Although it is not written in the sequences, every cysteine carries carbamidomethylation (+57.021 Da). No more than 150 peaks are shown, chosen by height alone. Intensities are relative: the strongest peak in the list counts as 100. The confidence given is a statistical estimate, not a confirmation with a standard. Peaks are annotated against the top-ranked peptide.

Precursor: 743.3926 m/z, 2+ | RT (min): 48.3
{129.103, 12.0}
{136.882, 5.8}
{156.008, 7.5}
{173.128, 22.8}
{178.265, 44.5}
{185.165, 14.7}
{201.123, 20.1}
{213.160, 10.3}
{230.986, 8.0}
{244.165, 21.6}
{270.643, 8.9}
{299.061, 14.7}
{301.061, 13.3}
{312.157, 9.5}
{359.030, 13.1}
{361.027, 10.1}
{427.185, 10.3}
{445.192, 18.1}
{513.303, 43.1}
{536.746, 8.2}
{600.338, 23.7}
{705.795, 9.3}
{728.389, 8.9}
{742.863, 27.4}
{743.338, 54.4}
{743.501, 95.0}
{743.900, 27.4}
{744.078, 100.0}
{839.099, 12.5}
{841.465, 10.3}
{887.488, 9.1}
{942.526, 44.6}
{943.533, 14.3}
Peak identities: y1-H2O = 129.10, a2 = 173.13, b2 = 201.12, b3-H2O = 312.16, b4-H2O = 427.19, b4 = 445.19, y5 = 513.30, y6 = 600.34, y7 = 728.39, y8 = 841.47, y9 = 942.53, y9 iso1 = 943.53
Candidate: SLEDVTLQSPPTAK [99%]
Formula: C64H108N16O24
Monoisotopic mass: 1484.7722 Da
Explained intensity: 32%
Precursor neutral mass: 1484.771 Da
Residues the ladder does not order: S1-L2, E3-D4, P10-K14

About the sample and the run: Species: Mus musculus. Sample details: material: testis; time: adult; extract: 80S ribosome (monosome) proteins. Protein digestion was performed with trypsin. Fragmentation was carried out by HCD, with Orbitrap Fusion Lumos as the instrument.